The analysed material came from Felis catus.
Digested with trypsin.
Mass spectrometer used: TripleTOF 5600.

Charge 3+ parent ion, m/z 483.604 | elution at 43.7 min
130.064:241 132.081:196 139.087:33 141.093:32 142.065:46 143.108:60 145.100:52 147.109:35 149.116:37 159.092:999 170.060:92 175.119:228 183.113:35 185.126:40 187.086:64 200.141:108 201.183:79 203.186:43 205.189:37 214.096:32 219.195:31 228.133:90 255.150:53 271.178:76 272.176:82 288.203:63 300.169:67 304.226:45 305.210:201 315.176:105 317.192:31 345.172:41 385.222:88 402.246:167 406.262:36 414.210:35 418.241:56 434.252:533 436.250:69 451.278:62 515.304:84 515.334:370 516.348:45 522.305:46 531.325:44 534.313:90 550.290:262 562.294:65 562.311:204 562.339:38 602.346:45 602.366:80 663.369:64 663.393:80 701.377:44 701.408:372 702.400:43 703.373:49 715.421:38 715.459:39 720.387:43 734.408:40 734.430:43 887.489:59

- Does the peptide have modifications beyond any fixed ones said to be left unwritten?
  Yes, the peptide bears an iTRAQ 8-plex tag on the N-terminus.

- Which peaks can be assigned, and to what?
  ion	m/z
y1	175.12
y2	288.20
y3	402.25
y4	515.33
y5	701.41
y6	887.49
b1	434.25
b2	562.31
y2-NH3	271.18
y3-NH3	385.22
a1	406.26
a2	534.31
internal LN-CO	200.14
internal LN	228.13
internal WL-CO	272.18
internal WL	300.17
internal WLN	414.21
immonium W	159.09
cleaved tag	305.21

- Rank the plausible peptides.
  [iTRAQ8plex]-EQWWLNLR
Match probability: 99%

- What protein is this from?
  ATP-dependent 6-phosphofructokinase (PFKL, A0ABI7XWV2), residues 775 to 782.

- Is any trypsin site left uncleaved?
  There are none.

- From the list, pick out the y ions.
  y1, y2, y3, y4, y5 and y6.

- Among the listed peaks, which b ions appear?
  b1 and b2.